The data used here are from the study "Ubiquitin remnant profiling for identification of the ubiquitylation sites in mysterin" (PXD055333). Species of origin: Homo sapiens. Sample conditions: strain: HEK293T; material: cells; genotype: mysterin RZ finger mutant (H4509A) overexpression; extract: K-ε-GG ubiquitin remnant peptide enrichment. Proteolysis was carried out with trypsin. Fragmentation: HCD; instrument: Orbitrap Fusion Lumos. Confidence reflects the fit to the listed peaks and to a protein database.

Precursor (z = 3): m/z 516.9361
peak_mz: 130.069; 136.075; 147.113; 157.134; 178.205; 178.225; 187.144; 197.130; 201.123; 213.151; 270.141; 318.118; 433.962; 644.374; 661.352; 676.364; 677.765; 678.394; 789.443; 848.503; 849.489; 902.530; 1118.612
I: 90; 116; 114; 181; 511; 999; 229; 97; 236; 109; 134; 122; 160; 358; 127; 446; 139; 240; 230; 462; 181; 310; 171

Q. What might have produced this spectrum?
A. MADLSELLK[+114.0429]EGTK
Reliability: fairly confident, 95%
Close rivals: none found

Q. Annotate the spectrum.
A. {"147.11": "y1", "318.12": "b3", "676.36": "y5", "789.44": "y6", "902.53": "y7", "1118.61": "y9"}

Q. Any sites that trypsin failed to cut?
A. No missed cleavages.

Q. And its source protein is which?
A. Heme oxygenase 2 (HMOX2, P30519), residues 30 to 42.